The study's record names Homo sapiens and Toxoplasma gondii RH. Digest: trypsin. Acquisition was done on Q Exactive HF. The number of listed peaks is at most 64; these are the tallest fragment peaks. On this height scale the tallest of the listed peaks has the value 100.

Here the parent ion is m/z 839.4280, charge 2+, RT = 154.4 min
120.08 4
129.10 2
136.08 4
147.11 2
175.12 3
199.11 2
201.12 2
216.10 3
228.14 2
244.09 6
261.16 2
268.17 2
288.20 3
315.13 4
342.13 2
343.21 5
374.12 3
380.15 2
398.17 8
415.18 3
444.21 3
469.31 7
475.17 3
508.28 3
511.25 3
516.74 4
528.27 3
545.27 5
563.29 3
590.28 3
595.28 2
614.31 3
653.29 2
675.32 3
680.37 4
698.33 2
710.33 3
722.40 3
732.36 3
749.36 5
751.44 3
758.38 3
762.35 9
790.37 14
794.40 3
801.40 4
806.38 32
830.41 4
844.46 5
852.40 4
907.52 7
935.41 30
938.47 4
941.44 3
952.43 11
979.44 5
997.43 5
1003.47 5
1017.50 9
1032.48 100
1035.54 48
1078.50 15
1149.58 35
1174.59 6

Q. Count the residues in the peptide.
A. The peptide has 15 residues.

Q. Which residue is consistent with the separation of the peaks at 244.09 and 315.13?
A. Gap of 71.04 observed, consistent with residue mass 71.04 for alanine (A).

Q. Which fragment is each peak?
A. y(1) +K (147.11) | y(4) +FDV (508.28) | y(6) +TL (722.40) | y(8) +TN(+0.98) (938.47) | y(9) +P (1035.54) | y(10) +N (1149.58) | b(2) +NE (244.09) | b(3) +A (315.13) | y(1)-H2O (129.10) | b(4)-H2O (398.17) | b(5)-H2O (511.25) | a(2) (216.10) | prec-H2O^2 (830.41) | int. PTN(+0.98)TL (528.27) | immonium F (120.08)

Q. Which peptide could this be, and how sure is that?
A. NEATINPTN(+0.98)TLFDVK
Certainty: high

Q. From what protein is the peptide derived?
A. Chaperonin protein BiP (BN1205_095730, A0A0F7V8D8, Toxoplasma gondii), residues 92 to 106.

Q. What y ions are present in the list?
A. y1, y4, y6, y8, y9 and y10.

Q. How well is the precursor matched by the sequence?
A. Calculation gives m/z 839.4201, hence an error of +9.4 ppm.